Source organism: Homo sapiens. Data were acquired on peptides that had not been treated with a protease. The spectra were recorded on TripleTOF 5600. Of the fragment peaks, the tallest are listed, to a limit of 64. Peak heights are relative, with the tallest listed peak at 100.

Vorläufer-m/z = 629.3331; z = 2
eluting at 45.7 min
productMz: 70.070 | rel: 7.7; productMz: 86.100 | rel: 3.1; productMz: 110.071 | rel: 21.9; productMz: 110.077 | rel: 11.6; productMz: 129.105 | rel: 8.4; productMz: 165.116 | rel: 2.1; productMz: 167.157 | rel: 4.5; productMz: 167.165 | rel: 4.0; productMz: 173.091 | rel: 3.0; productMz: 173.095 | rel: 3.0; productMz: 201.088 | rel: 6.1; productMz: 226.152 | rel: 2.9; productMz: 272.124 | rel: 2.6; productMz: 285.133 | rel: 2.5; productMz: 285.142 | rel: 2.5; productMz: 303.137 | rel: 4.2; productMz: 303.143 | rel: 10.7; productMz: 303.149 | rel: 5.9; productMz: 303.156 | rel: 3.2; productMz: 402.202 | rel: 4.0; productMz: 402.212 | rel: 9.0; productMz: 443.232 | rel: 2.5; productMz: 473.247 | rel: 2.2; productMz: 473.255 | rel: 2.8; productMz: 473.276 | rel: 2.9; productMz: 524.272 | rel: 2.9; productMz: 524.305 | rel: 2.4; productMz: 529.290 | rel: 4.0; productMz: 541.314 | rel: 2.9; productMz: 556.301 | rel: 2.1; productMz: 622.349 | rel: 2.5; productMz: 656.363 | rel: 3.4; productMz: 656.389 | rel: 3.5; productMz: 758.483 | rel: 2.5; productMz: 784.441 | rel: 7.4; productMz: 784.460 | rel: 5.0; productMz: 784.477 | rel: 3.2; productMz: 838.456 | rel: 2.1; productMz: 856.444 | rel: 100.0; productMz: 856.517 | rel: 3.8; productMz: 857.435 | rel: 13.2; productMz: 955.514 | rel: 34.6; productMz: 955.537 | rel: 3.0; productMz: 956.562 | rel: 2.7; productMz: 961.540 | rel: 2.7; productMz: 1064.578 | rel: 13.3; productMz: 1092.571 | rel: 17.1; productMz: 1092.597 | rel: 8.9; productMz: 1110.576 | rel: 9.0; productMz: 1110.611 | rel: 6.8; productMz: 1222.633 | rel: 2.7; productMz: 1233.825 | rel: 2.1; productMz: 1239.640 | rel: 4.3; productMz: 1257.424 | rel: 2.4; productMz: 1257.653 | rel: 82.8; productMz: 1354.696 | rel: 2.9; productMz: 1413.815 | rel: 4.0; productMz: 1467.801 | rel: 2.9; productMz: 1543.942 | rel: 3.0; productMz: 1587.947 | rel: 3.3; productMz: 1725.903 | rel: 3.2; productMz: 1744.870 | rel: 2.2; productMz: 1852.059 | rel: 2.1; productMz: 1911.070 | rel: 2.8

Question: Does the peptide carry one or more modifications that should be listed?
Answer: Nope.

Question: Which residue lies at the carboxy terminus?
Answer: The residue is phenylalanine (F).

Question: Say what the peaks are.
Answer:
mz,ion
856.444,b8+
1257.653,p+
955.514,b9+
110.071,imm. H
1092.571,b10+
1064.578,a10+
303.143,y2+
402.212,y3+
201.088,b2+
529.290,y9++
173.091,a2+
524.272,b5-NH3+
272.124,b3+
285.133,y2-H2O+

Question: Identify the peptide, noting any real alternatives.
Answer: {"AEALRISDVHF": "99%"}

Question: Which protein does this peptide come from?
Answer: Chromobox protein homolog 6 (CBX6, O95503), residues 87 to 97.

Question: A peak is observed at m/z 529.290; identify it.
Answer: m/z: 529.290 | Ion: y9++ | Description: the last 9 residues (ALRISDVHF), charge 2+